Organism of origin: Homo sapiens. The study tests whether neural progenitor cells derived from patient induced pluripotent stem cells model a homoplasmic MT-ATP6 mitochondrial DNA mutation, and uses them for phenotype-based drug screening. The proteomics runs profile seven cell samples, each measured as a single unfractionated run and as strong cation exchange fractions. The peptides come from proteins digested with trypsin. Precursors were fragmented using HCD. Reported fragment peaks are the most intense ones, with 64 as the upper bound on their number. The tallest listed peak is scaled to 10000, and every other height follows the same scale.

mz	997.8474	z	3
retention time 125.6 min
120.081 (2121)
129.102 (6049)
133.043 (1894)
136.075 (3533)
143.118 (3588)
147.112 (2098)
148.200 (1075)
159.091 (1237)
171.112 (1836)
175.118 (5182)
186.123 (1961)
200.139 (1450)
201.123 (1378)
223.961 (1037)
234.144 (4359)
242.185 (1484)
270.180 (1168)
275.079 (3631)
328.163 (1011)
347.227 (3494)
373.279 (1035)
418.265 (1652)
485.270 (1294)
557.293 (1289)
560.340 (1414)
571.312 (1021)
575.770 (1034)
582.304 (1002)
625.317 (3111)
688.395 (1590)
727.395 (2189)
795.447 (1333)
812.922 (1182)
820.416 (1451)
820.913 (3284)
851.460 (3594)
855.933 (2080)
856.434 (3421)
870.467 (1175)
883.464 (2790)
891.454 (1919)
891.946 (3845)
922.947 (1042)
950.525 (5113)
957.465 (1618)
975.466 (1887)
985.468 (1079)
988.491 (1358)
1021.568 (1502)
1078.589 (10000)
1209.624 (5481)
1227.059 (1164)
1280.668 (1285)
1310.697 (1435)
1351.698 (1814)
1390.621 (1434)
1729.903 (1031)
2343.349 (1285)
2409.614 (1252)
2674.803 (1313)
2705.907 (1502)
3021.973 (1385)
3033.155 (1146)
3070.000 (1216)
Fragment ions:
147.112,y1 +K
234.144,y2 +S
347.227,y3 +L
418.265,y4 +A
560.340,y6 +AA
688.395,y7 +Q
851.460,y8 +Y
950.525,y9 +V
1021.568,y10 +A
1078.589,y11 +G
1209.624,y12 +M
1280.668,y13 +A
1351.698,y14 +A
171.112,b2 +AV
485.270,b5 +GKE
727.395,b7 +EL
820.416,b16^2
855.933,b17^2 +A
891.454,b18^2 +A
129.102,y1-H2O
201.123,y4-NH3^2
143.118,a2
200.139,a3
186.123,internal-GK
136.075,imm(Y)
820.913,b16^2+i
856.434,b17^2+i
Peptide call: AVGKEELGKNINADEAAAMGAVYQAAALSK via the M+1 peak (fairly high, 90%)
PTMs: none
Share of listed intensity explained: 57%
Cleavages seen: 16 of 29
Organism: Homo sapiens
Measured neutral mass: 2990.520 Da (M+1 peak)
Order taken from the database: A1-V2, G3-E5, E6-L7, G8-A16